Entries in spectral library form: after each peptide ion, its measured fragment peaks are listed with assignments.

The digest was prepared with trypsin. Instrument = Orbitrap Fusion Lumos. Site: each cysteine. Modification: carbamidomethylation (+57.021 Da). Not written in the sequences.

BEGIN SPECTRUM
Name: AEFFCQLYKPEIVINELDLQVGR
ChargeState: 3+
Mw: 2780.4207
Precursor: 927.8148
m/e, rel. int., ion
102.055, 0.06, immonium E
120.081, 0.32, immonium F
129.102, 0.22, 
133.043, 0.05, immonium C(cam)
136.075, 0.04, immonium Y
173.092, 0.13, a(2)
175.118, 0.06, y(1)
178.064, 0.05, 
178.188, 0.05, 
185.165, 0.06, 
186.123, 0.11, 
199.108, 0.06, int PE-CO
201.086, 0.28, b(2)
214.118, 0.17, 
226.082, 0.05, int NE-H2O
227.102, 0.25, int PE
228.134, 0.05, int IN
232.140, 0.12, y(2)
242.150, 0.07, int QL
244.092, 0.07, int NE
267.149, 0.08, 
289.095, 0.16, int CQ
292.165, 0.06, int YK
308.104, 0.05, int FC
314.183, 0.05, y(3)-NH3
331.208, 0.13, y(3)
340.187, 0.28, int PEI
343.161, 0.15, 
348.156, 0.22, b(3)
355.196, 0.05, int KPE
357.177, 0.07, int INE
402.179, 0.19, int CQL
423.226, 0.04, 
436.170, 0.06, 
439.252, 0.10, int PEIV
442.243, 0.04, y(4)-NH3
455.177, 0.07, int FFC
456.242, 0.04, y(8)-H2O 2+
459.268, 0.13, y(4)
468.281, 0.11, int KPEI
552.346, 0.05, 
567.349, 0.09, 
572.351, 0.64, y(5)
631.344, 0.05, 
663.341, 0.04, 
687.378, 0.51, y(6)
708.372, 0.04, 
783.312, 0.05, b(6)
800.460, 0.46, y(7)
843.495, 0.04, 
862.496, 0.04, 
896.392, 0.15, b(7)
929.499, 0.32, y(8)
1026.519, 0.12, y(9)-NH3
1043.546, 1.00, y(9)
1045.533, 0.07, 
1054.514, 0.08, 
1059.454, 0.09, b(8)
1156.628, 0.64, y(10)
1167.610, 0.06, 
1255.697, 0.20, y(11)
1399.754, 0.19, 
1413.641, 0.05, b(11)
1594.883, 0.34, y(14)
END SPECTRUM
Probability: 99%

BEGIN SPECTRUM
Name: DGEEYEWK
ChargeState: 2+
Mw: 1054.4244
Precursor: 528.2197
m/e, rel. int., ion
102.055, 0.36, immonium E
120.080, 0.04, 
127.050, 0.14, 
129.102, 0.11, y(1)-H2O
130.050, 0.09, 
130.086, 0.15, y(1)-NH3
136.075, 0.17, immonium Y
141.065, 0.05, 
145.060, 0.27, a(2)
147.112, 0.29, y(1)
155.044, 0.05, b(2)-H2O
159.076, 0.10, int GE-CO
159.091, 0.20, immonium W
170.059, 0.03, 
173.055, 0.37, b(2)
175.119, 0.04, 
187.071, 0.19, int GE
191.118, 0.02, 
195.076, 0.04, 
213.087, 0.03, 
224.103, 0.09, 
238.082, 0.10, 
239.065, 0.03, 
241.081, 0.09, int EE-H2O
244.093, 0.04, 
247.107, 0.06, 
256.092, 0.09, 
259.091, 0.08, int EE
275.102, 0.07, int EY-H2O
284.087, 0.16, b(3)-H2O
288.170, 0.09, 
293.113, 0.15, int EY
298.153, 0.06, 
302.097, 0.25, b(3)
315.180, 0.06, y(2)-H2O
316.165, 0.12, y(2)-NH3
333.191, 1.00, y(2)
404.145, 0.08, int EEY-H2O
413.130, 0.04, b(4)-H2O
422.155, 0.12, int EEY
423.235, 0.04, 
431.140, 0.04, b(4)
433.189, 0.03, y(6)-H2O 2+
444.224, 0.28, y(3)-H2O
462.235, 0.22, y(3)
471.760, 0.05, 
479.189, 0.03, int YEW
511.748, 0.03, 
563.294, 0.04, 
607.291, 0.03, y(4)-H2O
608.233, 0.03, int EYEW
625.296, 0.54, y(4)
710.360, 0.08, 
736.326, 0.28, y(5)-H2O
754.339, 0.69, y(5)
780.424, 0.04, 
809.431, 0.05, 
831.421, 0.07, 
845.463, 0.08, 
847.361, 0.06, 
865.368, 0.10, y(6)-H2O
883.379, 0.18, y(6)
940.400, 0.10, y(7)
950.386, 0.05, 
END SPECTRUM
Probability: 99%

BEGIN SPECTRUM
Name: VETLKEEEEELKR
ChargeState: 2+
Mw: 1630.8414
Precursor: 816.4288
m/e, rel. int., ion
102.054, 0.01, immonium E
129.102, 0.34, 
158.092, 0.02, y(1)-NH3
175.119, 0.22, y(1)
187.144, 0.09, int TL-CO
201.123, 0.14, a(2)
213.086, 0.04, int ET-H2O
215.138, 0.03, int TL
229.095, 0.02, 
229.118, 0.34, b(2)
231.097, 0.03, int ET
240.134, 0.02, int KE-H2O
242.186, 0.09, int LK
253.092, 0.01, 
258.146, 0.01, int KE
259.093, 0.01, int EE
286.139, 0.05, 
303.212, 0.04, y(2)
312.155, 0.26, b(3)-H2O
326.171, 0.03, 
330.165, 0.44, b(3)
343.233, 0.02, int TLK
353.214, 0.01, 
371.228, 0.02, int LKE
388.131, 0.02, 
397.242, 0.06, 
415.253, 0.04, a(4)
416.298, 0.08, y(3)
425.236, 0.06, b(4)-H2O
443.248, 0.02, b(4)
472.272, 0.03, int ETLK
545.340, 0.10, y(4)
583.310, 0.01, 
601.314, 0.01, 
645.264, 0.01, 
674.382, 0.13, y(5)
682.372, 0.04, b(6)-H2O
684.854, 0.02, 
700.389, 0.06, b(6)
748.888, 0.01, 
749.383, 0.01, 
766.890, 0.07, y(12) 2+
774.326, 0.01, 
785.406, 0.03, y(6)-H2O
798.420, 0.02, 
798.912, 0.02, 
803.423, 0.18, y(6)
829.432, 0.02, b(7)
887.400, 0.02, 
914.451, 0.05, y(7)-H2O
932.466, 0.43, y(7)
1015.494, 0.02, 
1025.506, 0.01, 
1043.495, 0.19, y(8)-H2O
1061.508, 1.00, y(8)
1171.585, 0.05, y(9)-H2O
1172.581, 0.06, y(9)-NH3
1189.602, 0.99, y(9)
1302.688, 0.28, y(10)
1385.725, 0.07, y(11)-H2O
1403.732, 0.44, y(11)
1514.771, 0.10, y(12)-H2O
1613.838, 0.21, 
1631.844, 0.97, parent
END SPECTRUM
Probability: 99%

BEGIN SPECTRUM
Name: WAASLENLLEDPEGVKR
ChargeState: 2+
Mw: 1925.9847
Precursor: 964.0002
m/e, rel. int., ion
129.101, 0.01, 
130.065, 0.03, 
158.096, 0.03, 
159.091, 0.09, immonium W
170.059, 0.02, 
173.128, 0.01, int SL-CO
175.119, 0.09, y(1)
201.122, 0.02, int SL
213.101, 0.02, 
230.130, 0.06, a(2)
241.096, 0.03, 
244.092, 0.01, int EN
254.149, 0.02, 
258.123, 0.15, b(2)
284.135, 0.02, 
286.184, 0.02, y(2)-NH3
303.213, 0.03, y(2)
325.185, 0.03, 
329.159, 0.07, b(3)
357.175, 0.03, int LEN
381.155, 0.02, 
383.191, 0.02, int PEGV
398.177, 0.04, b(4)-H2O
401.205, 0.01, int ASLE
416.191, 0.02, b(4)
440.226, 0.02, 
459.302, 0.11, y(4)
466.245, 0.01, 
498.216, 0.01, 
511.274, 0.01, 
515.242, 0.01, 
529.283, 0.03, 
569.259, 0.02, 
586.280, 0.01, 
628.331, 0.01, 
640.306, 0.02, b(6)-H2O
658.317, 0.02, b(6)
668.374, 0.05, y(6)-NH3
682.336, 0.02, 
685.398, 1.00, y(6)
699.370, 0.01, 
755.341, 0.02, 
783.400, 0.01, y(7)-NH3
800.423, 0.10, y(7)
868.423, 0.02, b(8)-NH3
885.449, 0.03, b(8)
911.458, 0.01, y(8)-H2O
912.454, 0.02, y(8)-H2O M+1
929.464, 0.15, y(8)
934.504, 0.01, 
1042.549, 0.24, y(9)
1044.544, 0.02, 
1155.635, 0.10, y(10)
1252.659, 0.03, y(11)-NH3
1269.674, 0.18, y(11)
1380.718, 0.01, y(12)-H2O
1381.709, 0.02, 
1398.718, 0.13, y(12)
1511.798, 0.02, y(13)
1512.814, 0.02, y(13) M+1
1598.841, 0.03, y(14)
1599.825, 0.04, 
1669.872, 0.02, y(15)
1669.888, 0.01, 
END SPECTRUM
Probability: 99%